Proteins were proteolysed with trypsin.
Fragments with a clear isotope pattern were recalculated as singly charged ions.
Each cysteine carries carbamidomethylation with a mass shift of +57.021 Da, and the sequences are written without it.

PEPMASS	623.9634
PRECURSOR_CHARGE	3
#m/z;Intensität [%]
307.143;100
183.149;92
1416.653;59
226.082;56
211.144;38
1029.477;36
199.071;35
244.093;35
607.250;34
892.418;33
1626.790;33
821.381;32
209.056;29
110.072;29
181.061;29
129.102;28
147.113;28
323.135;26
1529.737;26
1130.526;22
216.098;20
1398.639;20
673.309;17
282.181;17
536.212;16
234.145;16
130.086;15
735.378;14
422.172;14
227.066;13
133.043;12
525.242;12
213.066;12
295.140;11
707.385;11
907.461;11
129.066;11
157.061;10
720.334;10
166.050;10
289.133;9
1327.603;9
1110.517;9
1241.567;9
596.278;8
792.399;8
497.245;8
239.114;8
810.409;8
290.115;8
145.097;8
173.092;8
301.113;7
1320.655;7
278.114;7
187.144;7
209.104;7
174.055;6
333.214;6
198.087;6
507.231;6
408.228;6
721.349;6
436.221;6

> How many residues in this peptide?
17 amino acid residues.

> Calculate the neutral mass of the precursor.
The m/z less the proton mass (1.00728), all multiplied by 3, is 1868.868 Da.

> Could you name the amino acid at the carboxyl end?
It is lysine (K).

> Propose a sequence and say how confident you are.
{"ENPLASQTHATIANDCK": "99%"}

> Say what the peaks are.
307.143  y2+
183.149  int. PL-CO
1416.653  y13+
226.082  b2-H2O+
211.144  int. PL
1029.477  y9+
244.093  b2+
607.250  y5+
892.418  y8+
1626.790  y15+
821.381  y7+
110.072  H immonium
129.102  y1-H2O+
147.113  y1+
323.135  b3-H2O+
1529.737  y14+
1130.526  y10+
216.098  a2+
1398.639  y13-H2O+
673.309  y12++
282.181  int. PLA
536.212  y4+
130.086  y1-NH3+
422.172  y3+
227.066  b2-NH3+
133.043  C(cam) immonium
720.334  y6+
289.133  y2-H2O+
1327.603  y12-H2O+
1241.567  y11-NH3+
239.114  int. TH
290.115  y2-NH3+
145.097  int. AT-CO
173.092  int. AT
301.113  int. AND
209.104  int. HA
436.221  b4-H2O+